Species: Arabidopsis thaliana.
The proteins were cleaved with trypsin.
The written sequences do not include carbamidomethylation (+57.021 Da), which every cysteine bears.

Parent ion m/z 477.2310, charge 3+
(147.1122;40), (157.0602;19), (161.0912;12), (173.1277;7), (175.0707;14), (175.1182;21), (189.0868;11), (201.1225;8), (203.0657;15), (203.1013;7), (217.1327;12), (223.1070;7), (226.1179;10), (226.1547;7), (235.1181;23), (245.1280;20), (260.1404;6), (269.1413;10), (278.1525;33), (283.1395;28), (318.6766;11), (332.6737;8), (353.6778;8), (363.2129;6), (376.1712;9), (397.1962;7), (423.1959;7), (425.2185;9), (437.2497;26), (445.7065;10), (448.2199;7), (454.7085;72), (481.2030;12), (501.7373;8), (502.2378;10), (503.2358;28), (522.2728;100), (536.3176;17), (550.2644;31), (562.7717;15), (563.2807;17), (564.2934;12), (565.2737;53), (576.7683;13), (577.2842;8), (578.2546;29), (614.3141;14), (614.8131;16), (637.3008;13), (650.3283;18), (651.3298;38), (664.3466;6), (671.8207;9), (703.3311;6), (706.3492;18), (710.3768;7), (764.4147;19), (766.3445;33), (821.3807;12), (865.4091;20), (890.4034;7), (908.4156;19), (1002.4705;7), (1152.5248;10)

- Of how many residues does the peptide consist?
  Residue count: 12.

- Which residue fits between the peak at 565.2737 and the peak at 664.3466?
  Spacing 99.0729 -> valine (V), residue mass 99.0684.

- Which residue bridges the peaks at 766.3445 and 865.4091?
  The distance between the peaks is 99.0646, which fits the residue mass of valine (V), 99.0684.

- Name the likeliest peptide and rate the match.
  SDKPHVEDPFMK - 99%

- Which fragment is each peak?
  522.2728 [y4]; 454.7085 [b8^2+]; 565.2737 [b5]; 147.1122 [y1]; 278.1525 [y2]; 766.3445 [y6]; 550.2644 [y9^2+]; 578.2546 [int. PHVED]; 503.2358 [b9^2+]; 283.1395 [b5^2+]; 235.1181 [int. PH]; 245.1280 [int. PF]; 865.4091 [y7]; 908.4156 [b8]; 614.8131 [y10^2+ 13C]; 203.0657 [b2]; 614.3141 [y10^2+]; 175.0707 [a2]; 637.3008 [y5]; 576.7683 [b10^2+]; 481.2030 [int. HVED]; 217.1327 [int. PF-28]; 445.7065 [b8-18^2+]; 1152.5248 [b10]; 502.2378 [y8^2+ 13C]; 425.2185 [y3]; 376.1712 [int. PFM]; 671.8207 [y11^2+]; 332.6737 [b6^2+]; 501.7373 [y8^2+]; 397.1962 [b7^2+]; 890.4034 [b8-18]; 1002.4705 [y8]; 448.2199 [y11^3+]; 226.1547 [int. KP]; 664.3466 [b6]; 363.2129 [int. KPH]; 260.1404 [y2-18]